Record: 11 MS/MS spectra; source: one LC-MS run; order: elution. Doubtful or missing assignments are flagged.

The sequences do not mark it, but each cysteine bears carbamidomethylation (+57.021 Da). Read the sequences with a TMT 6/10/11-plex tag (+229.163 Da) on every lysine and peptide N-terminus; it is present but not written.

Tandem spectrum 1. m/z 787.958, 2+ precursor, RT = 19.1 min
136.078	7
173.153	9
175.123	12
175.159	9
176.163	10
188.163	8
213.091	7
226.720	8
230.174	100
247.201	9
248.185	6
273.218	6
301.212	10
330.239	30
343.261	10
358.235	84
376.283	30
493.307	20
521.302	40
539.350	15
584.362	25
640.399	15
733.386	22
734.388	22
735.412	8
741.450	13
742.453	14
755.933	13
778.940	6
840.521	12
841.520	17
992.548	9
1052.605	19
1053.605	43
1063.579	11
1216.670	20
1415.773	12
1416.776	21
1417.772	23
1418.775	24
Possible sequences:
#1 QYPDVTTYK picked at isotope +2 | very strong
Matched peaks:
136.078	7	Y immonium
173.153	9	?
175.123	12	?
175.159	9	?
176.163	10	?
188.163	8	?
213.091	7	?
226.720	8	?
230.174	100	cleaved tag
247.201	9	?
248.185	6	?
273.218	6	?
301.212	10	?
330.239	30	a1
343.261	10	?
358.235	84	b1
376.283	30	y1
493.307	20	a2
521.302	40	b2
539.350	15	y2
584.362	25	?
640.399	15	y3
733.386	22	b4
734.388	22	b4 iso1
735.412	8	?
741.450	13	y4
742.453	14	y4 iso1
755.933	13	?
778.940	6	?
840.521	12	y5
841.520	17	y5 iso1
992.548	9	?
1052.605	19	y7
1053.605	43	y7 iso1
1063.579	11	?
1216.670	20	?
1415.773	12	?
1416.776	21	?
1417.772	23	?
1418.775	24	?

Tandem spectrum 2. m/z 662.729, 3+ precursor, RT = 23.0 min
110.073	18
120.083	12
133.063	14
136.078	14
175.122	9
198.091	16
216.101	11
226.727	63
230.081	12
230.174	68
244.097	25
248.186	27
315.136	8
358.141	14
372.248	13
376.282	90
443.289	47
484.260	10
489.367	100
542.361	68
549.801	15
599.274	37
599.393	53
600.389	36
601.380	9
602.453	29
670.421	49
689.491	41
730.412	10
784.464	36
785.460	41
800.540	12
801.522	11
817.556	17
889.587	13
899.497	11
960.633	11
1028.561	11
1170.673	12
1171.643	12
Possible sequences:
#1 AAAVGANN(+0.98)QAAQSILK | weak
#2 AAAVGAN(+0.98)NQAAQSILK | very weak
Matched peaks under the best match:
110.073	18	?
120.083	12	?
133.063	14	?
136.078	14	?
175.122	9	?
198.091	16	int(QS-H2O)
216.101	11	int(QS)
226.727	63	?
230.081	12	int(NN(+0.98))
230.174	68	cleaved tag
244.097	25	int(N(+0.98)Q)
248.186	27	?
315.136	8	int(N(+0.98)QA)
358.141	14	int(NN(+0.98)Q)
372.248	13	b2
376.282	90	y1
443.289	47	b3
484.260	10	?
489.367	100	y2
542.361	68	b4
549.801	15	?
599.274	37	?
599.393	53	b5
600.389	36	b5 iso1
601.380	9	?
602.453	29	y3
670.421	49	b6
689.491	41	y4
730.412	10	?
784.464	36	b7
785.460	41	?
800.540	12	?
801.522	11	?
817.556	17	y5
889.587	13	?
899.497	11	b8
960.633	11	?
1028.561	11	?
1170.673	12	?
1171.643	12	?

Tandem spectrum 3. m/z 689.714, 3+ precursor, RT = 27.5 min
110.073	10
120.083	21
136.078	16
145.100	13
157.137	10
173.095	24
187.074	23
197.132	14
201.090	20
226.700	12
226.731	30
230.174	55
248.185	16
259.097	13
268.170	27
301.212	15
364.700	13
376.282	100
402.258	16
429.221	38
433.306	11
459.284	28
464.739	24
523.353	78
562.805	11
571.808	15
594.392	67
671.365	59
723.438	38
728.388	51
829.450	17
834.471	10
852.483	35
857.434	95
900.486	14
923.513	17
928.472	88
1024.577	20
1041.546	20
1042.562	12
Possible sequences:
#1 ATGPN(+0.98)GEALTAEEAFK picked at isotope +2 | strong
Matched peaks:
110.073	10	?
120.083	21	F immonium
136.078	16	?
145.100	13	int(TA-CO)
157.137	10	?
173.095	24	int(TA)
187.074	23	int(GE)
197.132	14	?
201.090	20	int(EA)
226.700	12	?
226.731	30	?
230.174	55	cleaved tag
248.185	16	?
259.097	13	int(EE)
268.170	27	?
301.212	15	b1
364.700	13	?
376.282	100	y1
402.258	16	b2
429.221	38	?
433.306	11	?
459.284	28	b3
464.739	24	?
523.353	78	y2
562.805	11	?
571.808	15	?
594.392	67	y3
671.365	59	b5
723.438	38	y4
728.388	51	b6
829.450	17	?
834.471	10	y5-H2O
852.483	35	y5
857.434	95	b7
900.486	14	a8
923.513	17	y6
928.472	88	b8
1024.577	20	y7
1041.546	20	b9
1042.562	12	b9 iso1

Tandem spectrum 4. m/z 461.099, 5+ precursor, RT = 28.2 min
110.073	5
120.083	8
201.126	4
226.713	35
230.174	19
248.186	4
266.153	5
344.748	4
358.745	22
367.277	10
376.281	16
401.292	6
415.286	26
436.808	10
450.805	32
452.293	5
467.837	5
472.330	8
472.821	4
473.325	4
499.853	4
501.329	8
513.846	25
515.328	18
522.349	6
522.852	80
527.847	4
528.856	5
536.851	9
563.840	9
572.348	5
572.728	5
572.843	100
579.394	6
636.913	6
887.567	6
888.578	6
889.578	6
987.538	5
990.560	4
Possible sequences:
#1 KELAEDIES(-18.01)LKK | weak
#2 KELAEDIE(-18.01)SLKK | weak
The site of the modification is ambiguous.
Matched peaks under the best match:
110.073	5	?
120.083	8	?
201.126	4	?
226.713	35	?
230.174	19	cleaved tag
248.186	4	?
266.153	5	?
344.748	4	?
358.745	22	b2^2
367.277	10	y2^2
376.281	16	y1
401.292	6	?
415.286	26	b3^2
436.808	10	?
450.805	32	b4^2
452.293	5	?
467.837	5	?
472.330	8	?
472.821	4	?
473.325	4	?
499.853	4	?
501.329	8	?
513.846	25	y5-H2O^2
515.328	18	b5^2
522.349	6	?
522.852	80	y5^2
527.847	4	?
528.856	5	?
536.851	9	?
563.840	9	b6-H2O^2
572.348	5	y11^3
572.728	5	?
572.843	100	b6^2
579.394	6	y6^2
636.913	6	y7^2
887.567	6	?
888.578	6	?
889.578	6	?
987.538	5	?
990.560	4	?

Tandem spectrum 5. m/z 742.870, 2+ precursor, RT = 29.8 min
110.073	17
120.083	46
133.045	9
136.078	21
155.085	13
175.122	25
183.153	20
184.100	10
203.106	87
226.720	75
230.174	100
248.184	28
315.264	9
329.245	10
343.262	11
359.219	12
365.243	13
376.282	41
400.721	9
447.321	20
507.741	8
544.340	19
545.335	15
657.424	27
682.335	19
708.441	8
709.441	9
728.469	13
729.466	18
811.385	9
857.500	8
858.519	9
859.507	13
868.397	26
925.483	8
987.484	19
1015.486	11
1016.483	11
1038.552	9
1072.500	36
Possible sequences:
#1 SYSDEGFGPIPS | very strong
Matched peaks:
110.073	17	?
120.083	46	F immonium
133.045	9	?
136.078	21	Y immonium
155.085	13	?
175.122	25	?
183.153	20	?
184.100	10	?
203.106	87	y2
226.720	75	?
230.174	100	cleaved tag
248.184	28	?
315.264	9	?
329.245	10	?
343.262	11	?
359.219	12	?
365.243	13	?
376.282	41	?
400.721	9	?
447.321	20	?
507.741	8	?
544.340	19	?
545.335	15	?
657.424	27	?
682.335	19	b4
708.441	8	?
709.441	9	?
728.469	13	?
729.466	18	?
811.385	9	b5
857.500	8	?
858.519	9	?
859.507	13	?
868.397	26	b6
925.483	8	?
987.484	19	a7
1015.486	11	b7
1016.483	11	b7 iso1
1038.552	9	?
1072.500	36	b8

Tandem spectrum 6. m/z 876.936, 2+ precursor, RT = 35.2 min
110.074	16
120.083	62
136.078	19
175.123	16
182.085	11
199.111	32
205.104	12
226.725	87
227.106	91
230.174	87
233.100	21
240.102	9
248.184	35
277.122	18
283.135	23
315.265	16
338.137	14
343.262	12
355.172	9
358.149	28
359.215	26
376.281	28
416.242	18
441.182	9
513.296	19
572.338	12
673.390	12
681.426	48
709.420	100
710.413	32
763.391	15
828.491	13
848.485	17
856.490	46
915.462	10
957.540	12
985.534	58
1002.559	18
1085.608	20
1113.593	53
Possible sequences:
#1 EGPPVFEQPEMTY | very strong
Matched peaks:
110.074	16	?
120.083	62	F immonium
136.078	19	Y immonium
175.123	16	?
182.085	11	y1
199.111	32	?
205.104	12	?
226.725	87	?
227.106	91	?
230.174	87	cleaved tag
233.100	21	?
240.102	9	?
248.184	35	?
277.122	18	?
283.135	23	y2
315.265	16	?
338.137	14	?
343.262	12	?
355.172	9	int(EQP)
358.149	28	int(PEM)
359.215	26	b1
376.281	28	?
416.242	18	b2
441.182	9	?
513.296	19	b3
572.338	12	?
673.390	12	?
681.426	48	a5
709.420	100	b5
710.413	32	b5 iso1
763.391	15	?
828.491	13	a6
848.485	17	?
856.490	46	b6
915.462	10	?
957.540	12	a7
985.534	58	b7
1002.559	18	?
1085.608	20	a8
1113.593	53	b8

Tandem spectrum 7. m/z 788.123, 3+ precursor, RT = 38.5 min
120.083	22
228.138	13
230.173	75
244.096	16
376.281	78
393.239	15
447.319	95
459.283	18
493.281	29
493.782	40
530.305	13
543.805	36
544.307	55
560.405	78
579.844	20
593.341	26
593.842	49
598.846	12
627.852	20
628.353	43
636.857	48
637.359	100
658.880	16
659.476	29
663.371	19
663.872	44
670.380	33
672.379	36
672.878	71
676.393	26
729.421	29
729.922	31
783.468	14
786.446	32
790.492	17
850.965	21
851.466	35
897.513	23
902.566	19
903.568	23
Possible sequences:
#1 TAGPNLNLQGFEVIDNAK picked at isotope +3 | moderate
#2 TAGPNLNLQ(+0.98)GFEVIDNAK picked at isotope +2 | very weak
The 1 Da shift has two readings: isotope or deamidation.
Matched peaks under the best match:
120.083	22	F immonium
228.138	13	?
230.173	75	cleaved tag
244.096	16	?
376.281	78	y1
393.239	15	?
447.319	95	y2
459.283	18	b3
493.281	29	?
493.782	40	?
530.305	13	?
543.805	36	?
544.307	55	?
560.405	78	?
579.844	20	?
593.341	26	?
593.842	49	?
598.846	12	?
627.852	20	?
628.353	43	?
636.857	48	?
637.359	100	?
658.880	16	?
659.476	29	?
663.371	19	?
663.872	44	?
670.380	33	b5
672.379	36	?
672.878	71	?
676.393	26	y4
729.421	29	?
729.922	31	?
783.468	14	b6
786.446	32	?
790.492	17	?
850.965	21	?
851.466	35	?
897.513	23	b7
902.566	19	?
903.568	23	?

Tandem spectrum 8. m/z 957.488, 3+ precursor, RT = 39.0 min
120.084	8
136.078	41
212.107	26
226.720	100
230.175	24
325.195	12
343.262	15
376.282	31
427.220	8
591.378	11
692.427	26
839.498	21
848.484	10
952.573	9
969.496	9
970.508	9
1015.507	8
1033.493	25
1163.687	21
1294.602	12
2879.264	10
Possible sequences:
#1 LPSM(+15.99)EDDPYYSYPNLFTSQK picked at isotope +1 | strong
Matched peaks:
120.084	8	F immonium
136.078	41	Y immonium
212.107	26	int(PN)
226.720	100	?
230.175	24	cleaved tag
325.195	12	int(PNL)
343.262	15	b1
376.282	31	y1
427.220	8	?
591.378	11	y3
692.427	26	y4
839.498	21	y5
848.484	10	?
952.573	9	y6
969.496	9	b7-CH4SO
970.508	9	b7-CH4SO iso1
1015.507	8	?
1033.493	25	b7
1163.687	21	y8
1294.602	12	?
2879.264	10	?

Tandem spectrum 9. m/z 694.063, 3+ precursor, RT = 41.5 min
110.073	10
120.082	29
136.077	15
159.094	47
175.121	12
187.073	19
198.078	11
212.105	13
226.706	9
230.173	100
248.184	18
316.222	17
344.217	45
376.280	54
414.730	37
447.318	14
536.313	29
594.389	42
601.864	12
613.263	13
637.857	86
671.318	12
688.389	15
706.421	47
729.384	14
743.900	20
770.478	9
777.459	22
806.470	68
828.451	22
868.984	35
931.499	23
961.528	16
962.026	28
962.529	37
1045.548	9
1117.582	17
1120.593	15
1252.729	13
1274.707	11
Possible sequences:
#1 NPNLASLVVDPDFAK and a sodium ion in place of a proton (+21.982 Da), position not fixed by the fragments | weak
Matched peaks:
110.073	10	?
120.082	29	F immonium
136.077	15	?
159.094	47	?
175.121	12	?
187.073	19	?
198.078	11	?
212.105	13	?
226.706	9	?
230.173	100	cleaved tag
248.184	18	?
316.222	17	a1
344.217	45	b1
376.280	54	y1
414.730	37	?
447.318	14	y2
536.313	29	?
594.389	42	y3
601.864	12	?
613.263	13	?
637.857	86	?
671.318	12	?
688.389	15	parent-NH3^3
706.421	47	?
729.384	14	?
743.900	20	?
770.478	9	?
777.459	22	?
806.470	68	y5
828.451	22	?
868.984	35	y14^2
931.499	23	?
961.528	16	?
962.026	28	?
962.529	37	?
1045.548	9	?
1117.582	17	?
1120.593	15	?
1252.729	13	?
1274.707	11	b10

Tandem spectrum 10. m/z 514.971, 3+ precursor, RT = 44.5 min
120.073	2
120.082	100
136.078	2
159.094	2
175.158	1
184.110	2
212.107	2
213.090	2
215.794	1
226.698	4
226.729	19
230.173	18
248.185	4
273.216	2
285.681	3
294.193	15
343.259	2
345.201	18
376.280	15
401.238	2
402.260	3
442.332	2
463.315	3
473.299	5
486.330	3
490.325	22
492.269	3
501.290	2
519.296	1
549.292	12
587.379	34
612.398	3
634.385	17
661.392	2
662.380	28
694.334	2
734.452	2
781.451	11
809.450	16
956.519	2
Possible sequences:
#1 N(+0.98)FGLFFPNK | very strong
Matched peaks:
120.073	2	?
120.082	100	F immonium
136.078	2	?
159.094	2	?
175.158	1	?
184.110	2	int(PN-CO)
212.107	2	int(PN)
213.090	2	?
215.794	1	?
226.698	4	?
226.729	19	?
230.173	18	cleaved tag
248.185	4	?
273.216	2	?
285.681	3	y3-NH3^2
294.193	15	y3^2
343.259	2	?
345.201	18	b1
376.280	15	y1
401.238	2	?
402.260	3	?
442.332	2	?
463.315	3	?
473.299	5	y2-NH3
486.330	3	?
490.325	22	y2
492.269	3	b2
501.290	2	?
519.296	1	?
549.292	12	b3
587.379	34	y3
612.398	3	?
634.385	17	a4
661.392	2	?
662.380	28	b4
694.334	2	?
734.452	2	y4
781.451	11	a5
809.450	16	b5
956.519	2	b6

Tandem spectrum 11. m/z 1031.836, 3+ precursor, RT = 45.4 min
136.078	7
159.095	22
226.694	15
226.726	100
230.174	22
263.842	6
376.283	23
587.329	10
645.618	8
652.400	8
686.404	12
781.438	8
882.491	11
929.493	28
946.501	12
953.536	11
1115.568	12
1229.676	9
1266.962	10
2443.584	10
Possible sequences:
#1 LDEVQDWLYM(+15.99)DGEDANATEFEK picked at isotope +1 | moderate
#2 LDEVQDWLYM(+15.99)DGEDAN(+0.98)ATEFEK | very weak
The 1 Da shift has two readings: isotope or deamidation.
Matched peaks under the best match:
136.078	7	Y immonium
159.095	22	W immonium
226.694	15	?
226.726	100	?
230.174	22	cleaved tag
263.842	6	?
376.283	23	y1
587.329	10	b3
645.618	8	?
652.400	8	y3
686.404	12	b4
781.438	8	y4
882.491	11	y5
929.493	28	b6
946.501	12	?
953.536	11	y6
1115.568	12	b7
1229.676	9	?
1266.962	10	?
2443.584	10	?

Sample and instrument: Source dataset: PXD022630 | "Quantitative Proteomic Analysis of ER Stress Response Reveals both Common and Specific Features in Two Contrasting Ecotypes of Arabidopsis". Sample organism: Arabidopsis thaliana. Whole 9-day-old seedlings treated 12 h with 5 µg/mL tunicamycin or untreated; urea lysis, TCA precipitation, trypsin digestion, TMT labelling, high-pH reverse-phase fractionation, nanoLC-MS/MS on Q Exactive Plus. Conditions of this sample: material: whole seedlings. Protease for the digest: trypsin. The technique used to fragment the peptides was HCD.